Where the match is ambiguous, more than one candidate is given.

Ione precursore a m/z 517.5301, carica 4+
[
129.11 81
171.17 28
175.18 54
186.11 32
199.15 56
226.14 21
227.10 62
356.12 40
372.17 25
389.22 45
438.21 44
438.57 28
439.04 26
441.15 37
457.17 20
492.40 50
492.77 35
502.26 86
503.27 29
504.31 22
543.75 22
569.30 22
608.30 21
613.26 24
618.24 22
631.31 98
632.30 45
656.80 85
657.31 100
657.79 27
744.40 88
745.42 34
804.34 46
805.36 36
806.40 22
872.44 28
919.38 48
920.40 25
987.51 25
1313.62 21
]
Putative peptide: TPEELGKPEVDKLELVDR (prob. 0.99)
Modified residues: none
Molecular formula: C90H151N23O32
Monoisotopic mass: 2066.0895 Da
Precursor mass error: +0.8 ppm
Intensity explained: 52%
Backbone bonds with an ion: 12 of 17
Precursor neutral mass: 2066.091 Da
Fragment assignments: 171.17 -> a2 | 175.18 -> y1 | 199.15 -> b2 | 372.17 -> y3-17 | 389.22 -> y3 | 438.21 -> y11^3 | 457.17 -> b4 | 502.26 -> y4 | 503.27 -> y4+i | 543.75 -> y9^2 | 608.30 -> y10^2 | 613.26 -> y5-18 | 631.31 -> y5 | 632.30 -> y5+i | 657.31 -> y11^2 | 744.40 -> y6 | 745.42 -> y6+i | 872.44 -> y7 | 987.51 -> y8

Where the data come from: Source species: Trichodesmium erythraeum IMS101. Sample details: strain: IMS101. The digest was prepared with trypsin. Tandem mass spectra were obtained on Orbitrap Fusion. MS2 resolution: low (0.5 m/z tolerance).